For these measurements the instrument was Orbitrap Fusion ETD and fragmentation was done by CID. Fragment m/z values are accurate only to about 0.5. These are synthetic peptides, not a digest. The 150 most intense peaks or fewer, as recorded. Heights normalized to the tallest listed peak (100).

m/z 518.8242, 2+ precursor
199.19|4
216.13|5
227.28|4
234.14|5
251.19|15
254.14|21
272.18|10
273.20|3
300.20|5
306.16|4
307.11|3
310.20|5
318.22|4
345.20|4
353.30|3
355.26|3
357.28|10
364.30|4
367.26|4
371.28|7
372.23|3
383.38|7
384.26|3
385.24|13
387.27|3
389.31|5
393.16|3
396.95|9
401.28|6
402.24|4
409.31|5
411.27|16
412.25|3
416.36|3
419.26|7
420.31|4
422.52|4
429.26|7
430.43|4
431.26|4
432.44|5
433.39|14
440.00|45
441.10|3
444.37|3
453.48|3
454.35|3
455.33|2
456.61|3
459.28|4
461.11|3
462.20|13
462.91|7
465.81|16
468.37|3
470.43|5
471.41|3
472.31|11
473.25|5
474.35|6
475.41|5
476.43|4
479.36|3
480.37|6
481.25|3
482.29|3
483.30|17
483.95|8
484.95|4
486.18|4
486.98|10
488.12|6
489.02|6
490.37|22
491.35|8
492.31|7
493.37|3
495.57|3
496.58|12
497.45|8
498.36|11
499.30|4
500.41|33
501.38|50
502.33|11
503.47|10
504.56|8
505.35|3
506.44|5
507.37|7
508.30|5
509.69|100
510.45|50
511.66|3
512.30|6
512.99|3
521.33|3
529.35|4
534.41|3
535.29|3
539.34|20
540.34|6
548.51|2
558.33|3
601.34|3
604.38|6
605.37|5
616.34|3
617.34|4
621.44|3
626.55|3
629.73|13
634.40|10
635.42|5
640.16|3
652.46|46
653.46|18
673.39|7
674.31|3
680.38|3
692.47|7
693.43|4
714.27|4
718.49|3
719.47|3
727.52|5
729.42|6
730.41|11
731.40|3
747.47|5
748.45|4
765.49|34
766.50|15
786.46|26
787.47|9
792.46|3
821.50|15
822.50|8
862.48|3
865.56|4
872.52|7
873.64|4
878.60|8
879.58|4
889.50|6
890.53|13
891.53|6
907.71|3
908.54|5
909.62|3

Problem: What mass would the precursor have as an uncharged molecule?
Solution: That works out to 1035.634 Da: (m/z − 1.00728) × 2.

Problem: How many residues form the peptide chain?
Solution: 9 residues.

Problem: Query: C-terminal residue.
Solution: Lysine [K].

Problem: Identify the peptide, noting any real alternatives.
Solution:
  ASLLLKTYK 0.99

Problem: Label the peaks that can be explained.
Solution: b3-H2O = 254.14 | b3 = 272.18 | y2 = 310.20 | a4 = 357.28 | b4-H2O = 367.26 | b4 = 385.24 | y3 = 411.27 | y3 isotope = 412.25 | y7^2 = 440.00 | b5-H2O = 480.37 | y8^2 = 483.30 | b5 = 498.36 | b5 isotope = 499.30 | precursor-H2O^2 = 509.69 | y4-H2O = 521.33 | y4 = 539.34 | y4 isotope = 540.34 | y5-H2O = 634.40 | y5 = 652.46 | y5 isotope = 653.46 | b7 = 727.52 | y6-H2O = 747.47 | y6 = 765.49 | y6 isotope = 766.50 | b8-H2O = 872.52 | b8-H2O isotope = 873.64 | y7 = 878.60 | y7 isotope = 879.58 | b8 = 890.53 | b8 isotope = 891.53

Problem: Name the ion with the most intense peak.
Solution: The peak at m/z 509.69 is precursor-H2O^2: the whole peptide after loss of water.